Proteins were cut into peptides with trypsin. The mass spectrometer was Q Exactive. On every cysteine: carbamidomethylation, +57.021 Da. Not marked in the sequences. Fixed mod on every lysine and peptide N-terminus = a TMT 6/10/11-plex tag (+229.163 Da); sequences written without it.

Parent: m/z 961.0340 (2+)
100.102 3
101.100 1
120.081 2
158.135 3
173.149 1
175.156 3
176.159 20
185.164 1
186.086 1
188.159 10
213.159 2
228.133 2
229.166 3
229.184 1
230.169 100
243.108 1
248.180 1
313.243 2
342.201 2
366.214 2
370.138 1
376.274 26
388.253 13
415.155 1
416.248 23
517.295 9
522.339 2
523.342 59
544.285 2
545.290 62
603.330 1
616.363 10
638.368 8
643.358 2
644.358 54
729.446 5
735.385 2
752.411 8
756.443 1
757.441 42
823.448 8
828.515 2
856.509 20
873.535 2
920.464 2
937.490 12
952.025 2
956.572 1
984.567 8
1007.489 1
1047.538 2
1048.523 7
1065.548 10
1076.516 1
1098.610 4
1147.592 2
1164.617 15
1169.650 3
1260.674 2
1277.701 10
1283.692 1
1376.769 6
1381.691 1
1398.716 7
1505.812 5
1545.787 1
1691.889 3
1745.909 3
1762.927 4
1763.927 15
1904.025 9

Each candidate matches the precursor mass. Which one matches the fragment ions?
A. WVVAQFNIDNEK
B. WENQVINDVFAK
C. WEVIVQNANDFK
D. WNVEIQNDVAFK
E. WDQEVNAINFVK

(C)

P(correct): 0.99
Ion assignments: 230.169 = whole tag, 545.290 = b2, 523.342 = y2, 644.358 = b3, 757.441 = b4, 376.274 = y1, 416.248 = b1, 856.509 = b5, 1164.617 = y8, 388.253 = a1, 937.490 = y6, 616.363 = a3, 1065.548 = y7, 1277.701 = y9, 517.295 = a2, 984.567 = b6, 752.411 = y4, 823.448 = y5, 638.368 = y3, 1048.523 = y7-NH3, 1398.716 = b10, 1376.769 = y10, 1505.812 = y11, 729.446 = a4, 1098.610 = b7, 1169.650 = b8, 920.464 = y6-NH3, 952.025 = precursor-H2O++, 1047.538 = y7-H2O, 828.515 = a5, 1147.592 = y8-NH3, 228.133 = VQ internal, 1260.674 = y9-NH3, 342.201 = EVI internal, 120.081 = immonium F, 735.385 = y4-NH3, 213.159 = VI internal, 1381.691 = b10-NH3, 1283.692 = b9, 956.572 = a6, 1545.787 = b11, 243.108 = QN internal, 186.086 = NA internal, 415.155 = NAND internal, 185.164 = VI-CO internal